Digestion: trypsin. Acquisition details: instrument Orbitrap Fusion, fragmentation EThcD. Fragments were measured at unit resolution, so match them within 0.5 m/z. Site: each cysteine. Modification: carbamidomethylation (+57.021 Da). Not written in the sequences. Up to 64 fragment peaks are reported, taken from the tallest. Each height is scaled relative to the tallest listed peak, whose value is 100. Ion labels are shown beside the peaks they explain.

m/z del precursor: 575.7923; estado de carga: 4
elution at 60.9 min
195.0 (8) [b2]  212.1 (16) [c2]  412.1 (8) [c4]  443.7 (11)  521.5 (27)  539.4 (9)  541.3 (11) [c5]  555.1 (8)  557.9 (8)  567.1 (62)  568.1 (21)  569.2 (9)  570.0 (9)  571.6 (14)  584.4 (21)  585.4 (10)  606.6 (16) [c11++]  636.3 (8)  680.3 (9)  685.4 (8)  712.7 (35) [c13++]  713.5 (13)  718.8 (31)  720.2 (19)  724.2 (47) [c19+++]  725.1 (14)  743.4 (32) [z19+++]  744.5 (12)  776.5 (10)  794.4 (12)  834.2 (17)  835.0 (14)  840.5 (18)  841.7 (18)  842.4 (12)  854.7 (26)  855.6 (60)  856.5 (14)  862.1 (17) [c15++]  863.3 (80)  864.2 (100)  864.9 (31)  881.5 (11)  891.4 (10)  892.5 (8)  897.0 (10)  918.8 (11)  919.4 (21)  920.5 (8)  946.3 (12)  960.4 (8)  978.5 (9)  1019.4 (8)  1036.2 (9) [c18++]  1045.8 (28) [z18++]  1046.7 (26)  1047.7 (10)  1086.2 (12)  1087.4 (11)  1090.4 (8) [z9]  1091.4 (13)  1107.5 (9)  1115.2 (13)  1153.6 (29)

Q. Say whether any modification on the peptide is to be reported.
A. No, there is none to report.

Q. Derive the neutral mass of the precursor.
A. With 1.00728 as the proton mass, (m/z − 1.00728) × 4 = 2299.140 Da.

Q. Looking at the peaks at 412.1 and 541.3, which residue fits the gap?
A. The step is 129.2; glutamate (E) has residue mass 129.0 and matches it.

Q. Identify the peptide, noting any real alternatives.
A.
- GHSIELIHHLGDPLWNFSVE | high, 90%

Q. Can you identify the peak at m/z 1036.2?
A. The signal at m/z 1036.2 is annotated c18++: the first 18 residues (GHSIELIHHLGDPLWNFS), charge 2+.